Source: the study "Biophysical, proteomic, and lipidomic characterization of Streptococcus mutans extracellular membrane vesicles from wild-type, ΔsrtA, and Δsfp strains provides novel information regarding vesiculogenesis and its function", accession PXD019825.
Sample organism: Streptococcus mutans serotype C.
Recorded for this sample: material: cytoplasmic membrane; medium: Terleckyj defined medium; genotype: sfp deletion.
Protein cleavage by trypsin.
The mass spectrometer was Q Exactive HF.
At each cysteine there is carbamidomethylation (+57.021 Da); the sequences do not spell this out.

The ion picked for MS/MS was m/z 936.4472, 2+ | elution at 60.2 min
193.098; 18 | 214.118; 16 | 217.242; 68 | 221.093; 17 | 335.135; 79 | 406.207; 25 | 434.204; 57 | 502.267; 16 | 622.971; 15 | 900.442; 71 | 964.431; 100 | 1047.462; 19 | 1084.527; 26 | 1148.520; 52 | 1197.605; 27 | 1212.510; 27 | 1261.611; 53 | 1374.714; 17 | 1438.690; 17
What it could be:
1. GYNVIITM[Oxidation]PETM[Oxidation]SVER - 90%
Mods: oxidation on M8 and oxidation on M12
Chemical formula: C79H130N20O28S2
Matched intensity: 74%
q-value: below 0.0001
From protein: Cysteine synthase (cysK, A0AAX1JZP6)
Location: 88-103
Organism: Streptococcus mutans
Measured neutral mass: 1870.880 Da
Interpreted peaks: y8 (964.431), y10 (1212.510), y12 (1438.690), b2 (221.093), b3 (335.135), b4 (434.204), y8-CH4SO (900.442), y10-CH4SO (1148.520), y11-CH4SO (1261.611), a2 (193.098), a4 (406.207), int(NV) (214.118)